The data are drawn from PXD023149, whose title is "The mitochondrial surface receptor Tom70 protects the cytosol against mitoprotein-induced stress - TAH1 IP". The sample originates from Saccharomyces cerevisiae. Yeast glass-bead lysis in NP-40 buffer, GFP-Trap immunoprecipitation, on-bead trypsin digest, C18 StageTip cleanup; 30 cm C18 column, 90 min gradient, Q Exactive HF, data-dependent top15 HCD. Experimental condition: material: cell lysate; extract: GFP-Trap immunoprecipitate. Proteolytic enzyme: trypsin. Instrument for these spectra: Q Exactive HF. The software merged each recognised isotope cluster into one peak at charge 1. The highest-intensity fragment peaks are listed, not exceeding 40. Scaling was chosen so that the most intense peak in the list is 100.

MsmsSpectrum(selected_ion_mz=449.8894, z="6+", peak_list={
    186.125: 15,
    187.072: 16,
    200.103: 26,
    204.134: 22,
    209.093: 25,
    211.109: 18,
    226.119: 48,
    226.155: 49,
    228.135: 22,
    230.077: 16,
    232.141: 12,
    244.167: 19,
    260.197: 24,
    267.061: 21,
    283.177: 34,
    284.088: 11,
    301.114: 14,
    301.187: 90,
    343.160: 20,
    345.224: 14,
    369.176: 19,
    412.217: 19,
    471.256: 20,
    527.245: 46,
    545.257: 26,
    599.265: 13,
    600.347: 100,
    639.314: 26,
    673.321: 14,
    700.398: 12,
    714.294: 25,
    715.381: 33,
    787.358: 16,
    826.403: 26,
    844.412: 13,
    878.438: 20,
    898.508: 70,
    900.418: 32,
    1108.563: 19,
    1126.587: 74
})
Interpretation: LNDAQAPKEEDN[Deamidated]NKPGKEDGNKPGK
Conf.: unlikely
Also possible: LNDAQAPKEEDNN[Deamidated]KPGKEDGNKPGK (unlikely); LNDAQ[Deamidated]APKEEDNNKPGKEDGNKPGK (unlikely)
Fragment assignments (top candidate): y2-H2O (186.125), y2 (204.134), b2-NH3 (211.109), b2 (228.135), y3-H2O (283.177), NDA internal (301.114), y3 (301.187), b3 (343.160), PGKE internal (412.217), PGKED internal (527.245), PKEED internal (599.265), y6 (600.347), PKEEDN[Deamidated] internal (714.294), y7 (715.381), y8-H2O (826.403), y8 (844.412), y11 (1126.587)